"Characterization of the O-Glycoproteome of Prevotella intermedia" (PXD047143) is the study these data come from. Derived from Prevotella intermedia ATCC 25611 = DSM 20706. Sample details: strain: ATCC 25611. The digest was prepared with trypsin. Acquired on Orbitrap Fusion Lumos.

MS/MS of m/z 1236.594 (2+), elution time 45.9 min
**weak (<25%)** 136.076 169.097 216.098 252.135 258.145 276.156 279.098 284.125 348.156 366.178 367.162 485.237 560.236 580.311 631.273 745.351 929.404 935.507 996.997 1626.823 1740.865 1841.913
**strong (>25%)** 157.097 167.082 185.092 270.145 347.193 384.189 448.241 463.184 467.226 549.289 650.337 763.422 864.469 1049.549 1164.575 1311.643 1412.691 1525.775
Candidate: [Acetyl]-AAYDPATNTLTFDNATITTTAEK
Confidence: 85%
Also possible: something else [15%]
Chemical formula: C107H166N26O41
Monoisotopic mass: 2471.1704 Da
Explained intensity: 92%
Measured neutral mass: 2471.173 Da
Residues whose order the peaks leave open: A1-A2, E22-K23
Identified fragments: 136.076 (immonium Y), 157.097 (a2), 167.082 (b2-H2O), 169.097 (PA internal), 185.092 (b2), 216.098 (TN internal), 252.135 (PAT-H2O internal), 258.145 (y2-H2O), 270.145 (PAT internal), 276.156 (y2), 279.098 (YD internal), 284.125 (DPA internal), 347.193 (y3), 348.156 (b3), 384.189 (PATN internal), 448.241 (y4), 463.184 (b4), 485.237 (PATNT internal), 549.289 (y5), 560.236 (b5), 631.273 (b6), 650.337 (y6), 763.422 (y7), 864.469 (y8), 929.404 (b9-H2O), 935.507 (y9), 996.997 (y19-NH3^2), 1049.549 (y10), 1164.575 (y11), 1311.643 (y12), 1412.691 (y13), 1525.775 (y14), 1626.823 (y15), 1740.865 (y16), 1841.913 (y17)